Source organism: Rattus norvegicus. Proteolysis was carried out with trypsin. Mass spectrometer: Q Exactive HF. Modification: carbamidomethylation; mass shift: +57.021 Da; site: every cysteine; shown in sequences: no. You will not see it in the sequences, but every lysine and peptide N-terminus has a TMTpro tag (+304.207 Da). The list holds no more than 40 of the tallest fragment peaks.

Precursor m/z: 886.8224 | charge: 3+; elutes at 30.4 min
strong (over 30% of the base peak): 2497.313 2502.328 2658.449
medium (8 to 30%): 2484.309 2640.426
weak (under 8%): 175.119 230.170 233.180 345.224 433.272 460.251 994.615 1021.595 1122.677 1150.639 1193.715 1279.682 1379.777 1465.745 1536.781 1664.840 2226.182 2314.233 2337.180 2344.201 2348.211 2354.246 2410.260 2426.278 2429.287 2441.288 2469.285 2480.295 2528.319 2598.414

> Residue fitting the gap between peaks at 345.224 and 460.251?
For a gap of 115.027, the match is aspartate (D), with residue mass 115.027.

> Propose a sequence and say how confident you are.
{"QKEQAGEEEKEDAVR": "confident"}

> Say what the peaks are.
2658.45  parent
345.22  y(3)
2314.23  b(12)
175.12  y(1)
1465.75  y(10)
2226.18  y(14)
1279.68  y(8)
1122.68  b(4)
1664.84  y(12)
1536.78  y(11)
1150.64  y(7)
460.25  y(4)
1021.60  y(6)
994.62  b(3)
1379.78  b(7)
1193.72  b(5)
433.27  b(1)

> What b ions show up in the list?
b1, b3, b4, b5, b7 and b12.